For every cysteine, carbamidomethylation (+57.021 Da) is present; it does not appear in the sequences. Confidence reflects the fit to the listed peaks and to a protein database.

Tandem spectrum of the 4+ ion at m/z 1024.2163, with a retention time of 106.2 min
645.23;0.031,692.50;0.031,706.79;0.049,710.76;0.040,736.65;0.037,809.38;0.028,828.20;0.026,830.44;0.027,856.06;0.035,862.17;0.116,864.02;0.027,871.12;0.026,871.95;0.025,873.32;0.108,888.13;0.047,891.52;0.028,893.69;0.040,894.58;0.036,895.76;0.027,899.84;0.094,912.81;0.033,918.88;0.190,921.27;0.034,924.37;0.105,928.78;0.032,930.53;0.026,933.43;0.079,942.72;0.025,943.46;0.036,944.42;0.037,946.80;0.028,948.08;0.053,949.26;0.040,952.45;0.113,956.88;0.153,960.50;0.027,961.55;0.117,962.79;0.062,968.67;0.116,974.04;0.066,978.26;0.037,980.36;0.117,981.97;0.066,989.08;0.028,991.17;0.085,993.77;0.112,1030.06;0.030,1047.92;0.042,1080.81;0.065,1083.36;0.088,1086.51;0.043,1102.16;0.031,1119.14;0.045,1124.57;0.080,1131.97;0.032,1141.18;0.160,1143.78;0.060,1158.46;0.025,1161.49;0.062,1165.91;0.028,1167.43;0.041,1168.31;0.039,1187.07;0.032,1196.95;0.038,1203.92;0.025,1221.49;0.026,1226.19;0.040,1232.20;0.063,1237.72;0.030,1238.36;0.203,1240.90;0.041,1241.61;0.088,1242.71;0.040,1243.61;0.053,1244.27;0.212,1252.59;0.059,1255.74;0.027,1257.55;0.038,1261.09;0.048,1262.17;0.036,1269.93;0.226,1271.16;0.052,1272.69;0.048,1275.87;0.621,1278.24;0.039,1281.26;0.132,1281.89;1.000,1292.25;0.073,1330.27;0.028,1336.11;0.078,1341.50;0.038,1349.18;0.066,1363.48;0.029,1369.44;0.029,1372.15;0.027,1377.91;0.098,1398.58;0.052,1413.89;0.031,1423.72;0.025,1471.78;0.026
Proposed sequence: AYAHQLLTSRGLTGFQFDSADSNTNGPSFGNDGADDLYA
Reliability: high
Other candidates: none in contention
Modified residues: none
Formula: C177H257N49O64
Calculated monoisotopic mass: 4092.8362 Da
Mass error: -0.0 ppm
Intensity explained: 9%
Cleavages seen: 5 of 38
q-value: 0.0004
Source protein: Cell division cycle protein 48 (cdc48, Q9P3A7)
Protein positions: 777-815
Measured neutral mass: 4092.836 Da
Residues the ladder does not order: A1-Q16, F17-A20, D21-N25, S28-A39
Fragment ions:
mz,ion
1244.27,y12
1281.26,b37+++ or y37-H2O+++
873.32,b16++
1083.36,b20++
1398.58,y14
1341.50,y13

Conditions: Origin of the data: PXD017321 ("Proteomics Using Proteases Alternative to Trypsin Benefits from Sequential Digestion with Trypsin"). Organism of origin: Schizosaccharomyces pombe OY26. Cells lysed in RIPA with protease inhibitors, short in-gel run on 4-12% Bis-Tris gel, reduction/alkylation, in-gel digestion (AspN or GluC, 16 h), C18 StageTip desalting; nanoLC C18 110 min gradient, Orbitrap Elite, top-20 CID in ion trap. Experimental condition: strain: oy26; material: whole cell lysate; extract: in-gel digest with GluC. The proteins were cleaved with Glu-C. Setup: LTQ Orbitrap Elite, CID. The fragment scans are low resolution (about ±0.5 m/z).